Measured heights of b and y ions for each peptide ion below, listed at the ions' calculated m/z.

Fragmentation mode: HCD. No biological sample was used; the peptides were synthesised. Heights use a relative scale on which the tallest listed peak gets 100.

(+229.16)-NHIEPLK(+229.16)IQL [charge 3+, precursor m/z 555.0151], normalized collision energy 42
132.102 1% = y1
241.140 21% = b2++
260.160 2% = y2
297.682 7% = b3++
344.213 30% = b1
362.203 13% = b4++
410.729 6% = b5++
481.272 100% = b2
594.356 8% = b3
645.900 4% = b7++
723.399 8% = b4
730.502 5% = y4
843.586 2% = y5
940.639 5% = y6

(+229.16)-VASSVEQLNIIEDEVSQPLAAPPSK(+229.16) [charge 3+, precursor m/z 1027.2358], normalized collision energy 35
280.684 3% = y3++
329.210 10% = y4++
376.276 13% = y1
400.276 2% = b2
463.308 4% = y2
487.308 3% = b3
505.316 2% = y8++
560.361 16% = y3
574.340 5% = b4
657.413 100% = y4
673.408 15% = b5
728.450 16% = y5
799.488 6% = y6
802.451 17% = b6
912.572 2% = y7
930.509 24% = b7
1009.624 23% = y8
1043.593 17% = b8
1157.636 25% = b9
1224.715 4% = y10
1253.684 1% = y21++
1270.720 21% = b10
1383.804 9% = b11
1512.847 4% = b12
1627.874 3% = b13
1756.917 2% = b14
1855.985 2% = b15

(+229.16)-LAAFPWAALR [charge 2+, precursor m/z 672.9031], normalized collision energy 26
175.119 92% = y1
288.203 2% = y2
343.254 98% = b1
359.240 4% = y3
414.291 55% = b2
430.277 4% = y4
485.328 47% = b3
632.397 84% = b4
713.409 68% = y6
860.478 37% = y7
915.529 12% = b6
931.515 43% = y8
986.566 23% = b7
1002.552 100% = y9
1057.603 27% = b8
1170.687 34% = b9

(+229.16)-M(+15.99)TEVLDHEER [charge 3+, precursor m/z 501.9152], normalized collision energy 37
175.119 30% = y1
285.635 70% = y4++
304.162 45% = y2
343.149 25% = y5++
377.206 11% = b1
399.691 18% = y6++
433.204 45% = y3
449.225 7% = y7++
478.253 25% = b2
513.746 6% = y8++
564.270 3% = y9++
570.263 100% = y4
607.296 64% = b3
685.290 80% = y5
706.364 31% = b4
798.374 41% = y6
819.448 2% = b5
897.442 8% = y7
934.475 6% = b6
1026.485 1% = y8
1127.533 2% = y9

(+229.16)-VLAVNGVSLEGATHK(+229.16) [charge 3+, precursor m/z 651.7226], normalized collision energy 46
257.171 18% = y2++
307.695 6% = y3++
329.239 36% = b1
371.724 3% = y5++
376.276 72% = y1
442.323 44% = b2
513.360 100% = b3
612.428 53% = b4
614.382 11% = y3
685.419 4% = y4
726.471 25% = b5
742.441 13% = y5
783.493 43% = b6
871.484 7% = y6
882.561 6% = b7
969.593 5% = b8
984.568 1% = y7
1071.600 2% = y8

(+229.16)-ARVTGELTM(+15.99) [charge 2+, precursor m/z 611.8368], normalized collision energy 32
166.053 58% = y1
267.101 48% = y2
301.207 3% = b1
329.216 3% = b4++
357.727 3% = b5++
380.185 4% = y3
422.248 81% = b6++
457.308 5% = b2
478.790 48% = b7++
529.314 100% = b8++
556.377 3% = b3
657.424 3% = b4
714.446 4% = b5
843.489 58% = b6
956.573 31% = b7
1057.620 14% = b8

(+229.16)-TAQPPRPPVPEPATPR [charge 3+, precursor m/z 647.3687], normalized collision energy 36
175.119 22% = y1
271.158 2% = y5++
272.172 16% = y2
331.218 15% = b1
373.219 2% = y3
384.206 5% = y7++
402.255 20% = b2
440.764 80% = b6++
489.290 3% = b7++
530.314 76% = b3
530.793 24% = y10++
541.309 77% = y5
587.351 27% = b9++
608.844 2% = y11++
627.366 6% = b4
635.877 2% = b10++
657.370 3% = y12++
670.352 2% = y6
700.398 100% = b11++
705.896 31% = y13++
724.419 3% = b5
748.925 4% = b12++
767.405 44% = y7
769.926 8% = y14++
784.443 24% = b13++
805.444 21% = y15++
834.967 26% = b14++
866.473 4% = y8
880.520 4% = b6
883.494 13% = b15++
963.526 13% = y9
1060.579 84% = y10
1173.694 3% = b9
1399.790 1% = b11

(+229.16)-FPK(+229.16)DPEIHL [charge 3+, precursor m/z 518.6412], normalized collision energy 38
269.161 35% = y2
377.239 11% = b1
382.245 4% = y3
416.278 3% = b3++
473.792 99% = b4++
474.291 43% = b2
522.318 4% = b5++
586.839 100% = b6++
589.343 1% = y8++
608.340 5% = y5
643.381 23% = b7++

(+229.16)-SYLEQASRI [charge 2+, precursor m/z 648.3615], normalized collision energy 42
132.102 8% = y1
288.203 13% = y2
317.202 78% = b1
375.235 11% = y3
446.272 11% = y4
480.266 92% = b2
574.331 49% = y5
582.814 28% = b8++
593.350 100% = b3
703.373 25% = y6
722.392 90% = b4
816.457 10% = y7
850.451 40% = b5
921.488 14% = b6
979.521 11% = y8
1008.520 14% = b7